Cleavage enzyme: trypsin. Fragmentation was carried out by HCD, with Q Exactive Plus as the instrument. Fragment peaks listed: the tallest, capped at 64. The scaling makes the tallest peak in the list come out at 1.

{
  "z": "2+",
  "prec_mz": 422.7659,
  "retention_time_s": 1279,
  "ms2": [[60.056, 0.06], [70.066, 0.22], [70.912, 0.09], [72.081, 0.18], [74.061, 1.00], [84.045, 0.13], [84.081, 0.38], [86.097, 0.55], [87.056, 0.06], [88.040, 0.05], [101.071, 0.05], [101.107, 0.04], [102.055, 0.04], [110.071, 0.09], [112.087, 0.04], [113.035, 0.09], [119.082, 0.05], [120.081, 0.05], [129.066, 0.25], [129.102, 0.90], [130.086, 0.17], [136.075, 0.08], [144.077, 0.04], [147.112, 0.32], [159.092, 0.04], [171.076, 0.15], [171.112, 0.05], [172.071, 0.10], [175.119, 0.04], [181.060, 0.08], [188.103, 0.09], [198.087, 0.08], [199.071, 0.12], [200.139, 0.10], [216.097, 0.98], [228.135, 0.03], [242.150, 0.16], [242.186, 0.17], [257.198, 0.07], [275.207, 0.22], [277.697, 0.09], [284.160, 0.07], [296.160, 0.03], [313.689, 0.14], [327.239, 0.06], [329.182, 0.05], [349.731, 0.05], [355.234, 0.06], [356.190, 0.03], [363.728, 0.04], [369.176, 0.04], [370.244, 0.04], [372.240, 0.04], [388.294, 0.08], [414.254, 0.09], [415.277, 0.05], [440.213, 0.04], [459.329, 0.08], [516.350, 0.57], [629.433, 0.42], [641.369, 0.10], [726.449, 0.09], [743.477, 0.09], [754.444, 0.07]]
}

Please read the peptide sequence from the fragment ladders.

The neutral mass of the precursor (m/z 422.7659, 2+) is 843.517 Da.

Starting from water plus a proton (19.018), the y series reads from the C-terminus:
y1 147.112: +128.094 = K
y2 275.207: +128.095 = K
y3 388.294: +113.087 = L/I
y4 459.329: +71.035 = A
y5 516.350: +57.021 = G
y6 629.433: +113.083 = L/I
y7 743.477: +114.044 = N
Spacing between the final y ion and MH+: 101.05 = T

b ladder, starting at 1.007 for a proton, read from the N-terminus:
b2 216.097: +215.090 = tentatively N + T, or Q + S, order unknown
b3 329.182: +113.085 = L/I

Match = TNLGALKK, mass (calc.) = 843.518 Da. Caveat: nothing in these steps tells L from I.

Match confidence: 99%
Fragment annotation: 147.112 y1, 275.207 y2, 388.294 y3, 459.329 y4, 516.350 y5, 629.433 y6, 743.477 y7, 372.240 y7++, 216.097 b2, 329.182 b3, 129.102 y1-H2O, 130.086 y1-NH3, 257.198 y2-H2O, 726.449 y7-NH3, 363.728 y7-NH3++, 198.087 b2-H2O, 199.071 b2-NH3, 369.176 b4-NH3, 440.213 b5-NH3, 74.061 a1, 188.103 a2, 414.254 precursor-NH3++, 101.071 int. GA-CO, 129.066 int. GA, 171.112 int. LG, 200.139 int. NL-CO, 228.135 int. NL, 242.150 int. LGA, 242.186 int. LK, 355.234 int. LGAL, 356.190 int. NLGA, 370.244 int. GALK, 84.081 imm. K-NH3, 86.097 imm. L/I, 87.056 imm. N, 101.107 imm. K